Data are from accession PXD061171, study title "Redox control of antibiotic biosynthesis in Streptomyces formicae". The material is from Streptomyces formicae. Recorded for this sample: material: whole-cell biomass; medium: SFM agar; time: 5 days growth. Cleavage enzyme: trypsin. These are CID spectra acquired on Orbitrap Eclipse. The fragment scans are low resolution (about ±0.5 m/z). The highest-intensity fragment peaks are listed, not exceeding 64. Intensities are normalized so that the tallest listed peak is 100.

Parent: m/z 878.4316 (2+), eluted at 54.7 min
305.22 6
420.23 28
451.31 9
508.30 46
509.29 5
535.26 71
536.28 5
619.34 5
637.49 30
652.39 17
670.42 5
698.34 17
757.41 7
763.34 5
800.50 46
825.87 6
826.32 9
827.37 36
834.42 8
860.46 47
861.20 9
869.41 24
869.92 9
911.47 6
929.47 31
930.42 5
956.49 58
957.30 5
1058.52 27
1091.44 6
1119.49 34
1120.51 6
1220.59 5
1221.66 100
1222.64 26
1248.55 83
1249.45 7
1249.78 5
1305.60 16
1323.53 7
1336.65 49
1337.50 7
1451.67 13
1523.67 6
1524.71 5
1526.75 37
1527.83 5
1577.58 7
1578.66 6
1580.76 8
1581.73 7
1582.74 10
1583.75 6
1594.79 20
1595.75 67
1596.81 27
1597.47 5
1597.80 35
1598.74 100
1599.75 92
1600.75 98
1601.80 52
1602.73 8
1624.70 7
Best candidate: (tmtpro)-DDYEEYEGK(tmtpro) (99%)
Chemical formula: C65[13C]14H116N12[15N]4O28; Theoretical neutral mass: 1754.8496 Da; Error: -0.5 ppm; Intensity explained: 51%; Cleavages seen: 8 of 8; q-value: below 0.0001; Protein: Methionine ABC transporter ATP-binding protein (KY5_7112, A0A291QJY4); Species: Streptomyces formicae
Ion assignments: 420.23 -> b1, 451.31 -> y1, 508.30 -> y2, 509.29 -> y2 isotope, 535.26 -> b2, 536.28 -> b2 isotope, 619.34 -> y3-H2O, 637.49 -> y3, 670.42 -> a3, 698.34 -> b3, 800.50 -> y4, 827.37 -> b4, 869.41 -> precursor-H2O++, 911.47 -> y5-H2O, 929.47 -> y5, 930.42 -> y5 isotope, 956.49 -> b5, 957.30 -> b5 isotope, 1058.52 -> y6, 1091.44 -> a6, 1119.49 -> b6, 1120.51 -> b6 isotope, 1220.59 -> a7, 1221.66 -> y7, 1222.64 -> y7 isotope, 1248.55 -> b7, 1249.45 -> b7 isotope, 1305.60 -> b8, 1336.65 -> y8, 1337.50 -> y8 isotope